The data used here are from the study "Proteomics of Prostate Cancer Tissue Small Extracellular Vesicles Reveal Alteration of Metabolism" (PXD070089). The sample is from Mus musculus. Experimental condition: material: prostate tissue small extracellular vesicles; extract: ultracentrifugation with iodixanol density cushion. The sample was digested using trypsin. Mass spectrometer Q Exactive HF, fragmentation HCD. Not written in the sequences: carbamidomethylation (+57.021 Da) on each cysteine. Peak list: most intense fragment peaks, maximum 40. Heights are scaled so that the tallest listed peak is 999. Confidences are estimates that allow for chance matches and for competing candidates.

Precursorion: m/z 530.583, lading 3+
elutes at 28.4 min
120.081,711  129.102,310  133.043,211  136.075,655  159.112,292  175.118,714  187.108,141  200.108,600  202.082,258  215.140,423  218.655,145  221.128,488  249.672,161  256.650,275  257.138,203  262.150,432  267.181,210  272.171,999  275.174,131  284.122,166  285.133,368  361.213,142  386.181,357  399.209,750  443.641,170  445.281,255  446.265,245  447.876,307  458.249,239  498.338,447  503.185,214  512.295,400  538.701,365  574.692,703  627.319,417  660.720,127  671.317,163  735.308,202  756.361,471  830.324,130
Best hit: TFHFDSVEDIHSR, 99%
PTMs: none | Intensity explained: 52% | Bonds covered: 9 of 12 | From protein: Leukocyte elastase inhibitor A (Serpinb1a, Q9D154) | Residues: 57-69 | Taxon: Mus musculus | Stretches of unproven order: T1-F2, F4-S6
Peaks accounted for: [(120.081, "immonium F"), (159.112, "int. SV-CO"), (175.118, "y1"), (187.108, "int. SV"), (200.108, "y3++"), (221.128, "a2"), (256.650, "y4++"), (257.138, "int. FH-CO"), (262.150, "y2"), (285.133, "int. FH"), (386.181, "b3"), (399.209, "y3"), (447.876, "y11+++"), (512.295, "y4"), (627.319, "y5"), (671.317, "y11++"), (735.308, "b6"), (756.361, "y6")]